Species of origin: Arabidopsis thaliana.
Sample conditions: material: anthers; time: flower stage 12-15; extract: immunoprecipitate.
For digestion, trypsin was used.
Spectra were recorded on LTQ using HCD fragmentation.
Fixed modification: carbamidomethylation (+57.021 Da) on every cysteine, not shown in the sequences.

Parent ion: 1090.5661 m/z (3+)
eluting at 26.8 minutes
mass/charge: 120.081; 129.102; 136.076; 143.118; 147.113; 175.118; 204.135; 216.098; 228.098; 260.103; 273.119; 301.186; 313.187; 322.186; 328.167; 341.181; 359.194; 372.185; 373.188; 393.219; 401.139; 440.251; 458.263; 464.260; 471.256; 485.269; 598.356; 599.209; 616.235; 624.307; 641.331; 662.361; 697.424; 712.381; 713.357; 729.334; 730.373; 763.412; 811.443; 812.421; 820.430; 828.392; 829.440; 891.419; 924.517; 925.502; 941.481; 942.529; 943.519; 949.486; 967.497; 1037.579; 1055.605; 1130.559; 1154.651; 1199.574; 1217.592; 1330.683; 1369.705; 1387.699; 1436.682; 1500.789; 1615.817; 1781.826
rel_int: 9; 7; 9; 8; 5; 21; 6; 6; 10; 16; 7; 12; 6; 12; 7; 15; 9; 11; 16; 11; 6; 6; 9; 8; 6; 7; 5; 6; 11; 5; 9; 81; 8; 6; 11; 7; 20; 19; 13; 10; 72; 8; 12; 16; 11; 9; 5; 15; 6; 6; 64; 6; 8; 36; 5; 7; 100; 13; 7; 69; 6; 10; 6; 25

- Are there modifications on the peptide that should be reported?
  None.

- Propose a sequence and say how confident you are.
  ASSIVSNAVILVSQGNNDIGISYFGTPTAAFR
Estimated confidence: 99%
Runners-up: none close

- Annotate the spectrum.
  120.081 is Imm-F | 136.076 is Imm-Y | 175.118 is y1 | 216.098 is SQ internal | 228.098 is b3-H2O | 273.119 is SNA internal | 322.186 is y2 | 341.181 is b4-H2O | 359.194 is b4 | 372.185 is VSNA internal | 393.219 is y3 | 401.139 is GNND internal | 440.251 is b5-H2O | 458.263 is b5 | 464.260 is y4 | 641.331 is b7-H2O | 662.361 is y6 | 730.373 is b8 | 763.412 is y7 | 812.421 is b9-NH3 | 820.430 is y8 | 829.440 is b9 | 924.517 is b10-H2O | 925.502 is b10-NH3 | 942.529 is b10 | 949.486 is y9-H2O | 967.497 is y9 | 1055.605 is b11 | 1130.559 is y10 | 1199.574 is y11-H2O | 1217.592 is y11 | 1330.683 is y12 | 1369.705 is y13-H2O | 1387.699 is y13 | 1500.789 is y14 | 1615.817 is y15

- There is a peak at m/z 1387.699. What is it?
  m/z 1387.699 corresponds to y13, i.e. the last 13 residues (GISYFGTPTAAFR), charge 1+.

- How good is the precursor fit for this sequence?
  With a calculated m/z of 1090.5649, the error comes to +1.1 ppm.